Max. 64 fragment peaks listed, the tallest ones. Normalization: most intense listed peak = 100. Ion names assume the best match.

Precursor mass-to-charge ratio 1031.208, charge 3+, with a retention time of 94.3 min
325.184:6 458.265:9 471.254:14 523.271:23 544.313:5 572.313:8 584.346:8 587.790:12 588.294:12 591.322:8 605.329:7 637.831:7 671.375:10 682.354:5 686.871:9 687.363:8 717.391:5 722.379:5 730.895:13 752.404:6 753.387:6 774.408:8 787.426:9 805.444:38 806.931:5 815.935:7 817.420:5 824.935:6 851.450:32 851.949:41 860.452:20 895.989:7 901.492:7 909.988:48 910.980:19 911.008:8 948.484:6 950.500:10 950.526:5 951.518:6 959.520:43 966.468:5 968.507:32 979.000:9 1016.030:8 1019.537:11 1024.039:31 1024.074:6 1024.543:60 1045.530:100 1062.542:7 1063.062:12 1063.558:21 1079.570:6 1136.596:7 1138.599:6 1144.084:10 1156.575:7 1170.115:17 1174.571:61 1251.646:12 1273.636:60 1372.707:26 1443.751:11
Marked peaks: nothing assigned
Suggested sequence: unknown
Precursor neutral mass: 3090.602 Da

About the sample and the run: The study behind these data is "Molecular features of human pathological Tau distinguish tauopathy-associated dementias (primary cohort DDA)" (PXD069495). The sample comes from Homo sapiens. The sample: material: cerebral cortex; clinical group: chronic traumatic encephalopathy; extract: sarkosyl-insoluble fraction. Digested with trypsin. Measurements were performed with timsTOF Pro as the instrument.